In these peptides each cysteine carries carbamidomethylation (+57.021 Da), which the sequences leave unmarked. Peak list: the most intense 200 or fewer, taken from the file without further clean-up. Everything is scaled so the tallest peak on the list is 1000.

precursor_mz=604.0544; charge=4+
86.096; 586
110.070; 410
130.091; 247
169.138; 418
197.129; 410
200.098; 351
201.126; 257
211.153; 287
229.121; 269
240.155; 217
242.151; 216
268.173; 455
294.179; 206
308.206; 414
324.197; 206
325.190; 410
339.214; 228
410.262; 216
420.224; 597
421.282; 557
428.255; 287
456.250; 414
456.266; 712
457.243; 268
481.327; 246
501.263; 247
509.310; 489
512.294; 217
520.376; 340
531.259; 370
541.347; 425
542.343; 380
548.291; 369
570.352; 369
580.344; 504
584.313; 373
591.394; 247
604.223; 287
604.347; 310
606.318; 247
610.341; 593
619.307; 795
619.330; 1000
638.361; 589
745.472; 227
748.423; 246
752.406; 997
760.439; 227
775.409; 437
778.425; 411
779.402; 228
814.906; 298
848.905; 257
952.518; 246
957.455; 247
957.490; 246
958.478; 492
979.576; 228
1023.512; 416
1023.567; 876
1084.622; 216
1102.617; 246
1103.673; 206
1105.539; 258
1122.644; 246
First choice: RDLALSEGDIHTLGCGVAQCLK 0.90
Formula: C100H169N31O34S2
Calculated monoisotopic mass: 2412.1890 Da
Share of listed intensity explained: 24%
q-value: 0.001
From protein: Integrin alpha-V (ITGAV, P06756)
Location: 890-911
Protein's organism: Homo sapiens
Observed mass: 2412.188 Da
Residues the ladder does not order: R1-A4, L5-E7, G8-D9, I10-T12, L13-C15, G16-V17, C20-K22
Annotated peaks:
mz,ion
86.096,immonium L/I
110.070,immonium H
420.224,y_3
428.255,a_4
456.250,b_4
531.259,y_4-NH3
548.291,y_4
619.330,y_5
638.361,b_6-H2O
775.409,y_7
814.906,y_15^2
957.455,b_9
1105.539,y_10

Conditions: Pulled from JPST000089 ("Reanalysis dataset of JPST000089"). This sample is of Homo sapiens origin. Recorded for this sample: strain: TIG-120; material: dermal fibroblast cells. The sample was digested using trypsin. Mass spectrometer used: TripleTOF 5600.